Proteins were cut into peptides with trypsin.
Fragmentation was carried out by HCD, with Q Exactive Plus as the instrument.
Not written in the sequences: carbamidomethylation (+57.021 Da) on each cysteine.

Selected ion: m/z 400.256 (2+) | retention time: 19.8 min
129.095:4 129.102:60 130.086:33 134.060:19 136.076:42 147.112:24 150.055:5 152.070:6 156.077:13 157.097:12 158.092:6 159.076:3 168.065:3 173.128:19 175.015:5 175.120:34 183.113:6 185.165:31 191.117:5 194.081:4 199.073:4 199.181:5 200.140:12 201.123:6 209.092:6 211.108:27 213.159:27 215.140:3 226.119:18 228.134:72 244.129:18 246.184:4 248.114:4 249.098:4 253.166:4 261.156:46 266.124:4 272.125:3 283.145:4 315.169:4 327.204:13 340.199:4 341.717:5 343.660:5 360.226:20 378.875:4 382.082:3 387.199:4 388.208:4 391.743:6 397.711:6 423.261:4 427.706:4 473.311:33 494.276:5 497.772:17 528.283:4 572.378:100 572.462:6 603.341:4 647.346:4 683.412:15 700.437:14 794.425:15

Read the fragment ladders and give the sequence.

With m/z 400.256 and charge 2+, the precursor has a neutral mass of 798.497 Da.

y series read C-terminus first; origin at water plus a proton (19.018):
y1 147.112: +128.094 = K
y2 261.156: +114.044 = N
y3 360.226: +99.070 = V
y4 473.311: +113.085 = L/I
y5 572.378: +99.067 = V
y6 700.437: +128.059 = Q
Difference between MH+ and the last y ion: 99.07 = V

b ladder as read from the N-terminus, with a proton (1.007) as the base:
b2 228.134: +227.127 = a gap that may be A + R, or L/I + N, or Q + V (this step gives no order)
b3 327.204: +99.070 = V

The matching sequence is VQVLVNK, which has a calculated mass of 798.496 Da. Telling L from I takes more than these masses.

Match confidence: high, 99%
Matched peaks:
147.112 → y1
261.156 → y2
360.226 → y3
473.311 → y4
572.378 → y5
700.437 → y6
228.134 → b2
327.204 → b3
129.102 → y1-H2O
130.086 → y1-NH3
244.129 → y2-NH3
683.412 → y6-NH3
211.108 → b2-NH3
423.261 → b4-NH3
200.140 → a2
391.743 → parent-NH3^2
185.165 → internal VL-CO
213.159 → internal VL